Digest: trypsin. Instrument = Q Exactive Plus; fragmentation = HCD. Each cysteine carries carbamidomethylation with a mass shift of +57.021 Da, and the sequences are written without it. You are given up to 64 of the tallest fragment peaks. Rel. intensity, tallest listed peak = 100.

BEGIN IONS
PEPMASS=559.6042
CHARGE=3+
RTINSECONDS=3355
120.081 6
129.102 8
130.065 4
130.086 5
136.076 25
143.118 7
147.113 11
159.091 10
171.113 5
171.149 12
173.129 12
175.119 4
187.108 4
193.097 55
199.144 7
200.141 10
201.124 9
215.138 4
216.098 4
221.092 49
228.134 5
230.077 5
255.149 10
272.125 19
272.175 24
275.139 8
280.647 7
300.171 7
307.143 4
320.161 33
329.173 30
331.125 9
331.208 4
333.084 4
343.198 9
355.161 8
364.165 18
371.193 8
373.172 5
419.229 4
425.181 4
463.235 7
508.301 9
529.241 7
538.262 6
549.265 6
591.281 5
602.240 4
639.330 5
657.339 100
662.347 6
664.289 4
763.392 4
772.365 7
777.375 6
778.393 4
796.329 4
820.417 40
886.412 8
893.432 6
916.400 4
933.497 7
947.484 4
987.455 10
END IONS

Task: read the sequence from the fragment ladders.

At charge 3+, a precursor m/z of 559.6042 gives a neutral mass of 1675.791 Da.

The y ions, taken from the C-terminus, build up from water plus a proton (19.018):
y1 147.113: +128.095 = K
y2 307.143: +160.030 = C(+57.02)
y3 364.165: +57.022 = G
y4 463.235: +99.070 = V
y6 657.339: +194.104 = maybe P + P
y7 772.365: +115.026 = D
y8 886.412: +114.047 = N
y9 987.455: +101.043 = T
Whole peptide (MH+) minus the last y ion: 689.34 = an open gap

b-ion ladder, read starting at the N-terminus, from a single proton (1.007):
b2 221.092: +220.085 = a gap that fits G + Y (order open)
b3 320.161: +99.069 = V
b4 419.229: +99.068 = V
b6 591.281: +172.052 = a gap that fits D + G (order open)

b 591.281 plus y 987.455 differs from the neutral mass plus two protons by 99.07 = V

That gives [gap 220.085]VV[gap 172.052]VTND[gap 194.104]VGCK; these steps do not settle the rest.

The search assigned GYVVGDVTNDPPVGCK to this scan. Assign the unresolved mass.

GY weighs 220.085, for the gap of 220.085.
GD weighs 172.048, for the gap of 172.052.
PP weighs 194.106, for the gap of 194.104.
The peptide's calculated mass is 1675.788 Da.

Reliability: confident, 99%
Fragment ions: y1-H2O = 129.102, y1-NH3 = 130.086, immonium Y = 136.076, y1 = 147.113, int. VV-CO = 171.149, int. VT-CO = 173.129, a2 = 193.097, int. VV = 199.144, int. VT = 201.124, int. TN = 216.098, b2 = 221.092, int. ND = 230.077, int. VGD = 272.125, y5(2+) = 280.647, y2 = 307.143, b3 = 320.161, y6(2+) = 329.173, int. TND = 331.125, y3 = 364.165, int. VVGD = 371.193, int. GDVT = 373.172, b4 = 419.229, y4 = 463.235, b6 = 591.281, y6 = 657.339, y7 = 772.365, y8 = 886.412, y9 = 987.455